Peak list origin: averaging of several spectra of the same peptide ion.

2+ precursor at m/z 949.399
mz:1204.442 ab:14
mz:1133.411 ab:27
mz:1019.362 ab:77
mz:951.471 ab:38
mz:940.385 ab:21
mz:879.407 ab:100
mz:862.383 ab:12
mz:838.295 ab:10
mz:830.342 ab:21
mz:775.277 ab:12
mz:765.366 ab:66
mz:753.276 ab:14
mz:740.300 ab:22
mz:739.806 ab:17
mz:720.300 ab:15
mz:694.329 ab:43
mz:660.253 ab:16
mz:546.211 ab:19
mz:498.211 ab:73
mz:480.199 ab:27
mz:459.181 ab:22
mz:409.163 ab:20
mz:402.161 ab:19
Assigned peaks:
* 402.161 = y3
* 409.163 = b4-H2O
* 459.181 = y4
* 480.199 = b5-H2O
* 498.211 = b5
* 546.211 = y5
* 660.253 = y6
* 694.329 = b7
* 765.366 = b8
* 775.277 = y7
* 862.383 = b9-NH3
* 879.407 = b9
* 940.385 = p-H2O²⁺
* 1019.362 = y9
* 1133.411 = y10
* 1204.442 = y11
Match: EPEAAPVANPM(ox)DNSGYGY
How sure: 0.99
Other possibilities: n/a
PTMs: oxidation on M11
Molecular formula: C81H116N20O31S
Calculated mass: 1896.7836 Da
Share of listed intensity explained: 81%
Stretches of unproven order: E1-A5, P6-V7, P10-M11, Y16-Y18

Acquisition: Species: Zea mays. Fragmentation = CID.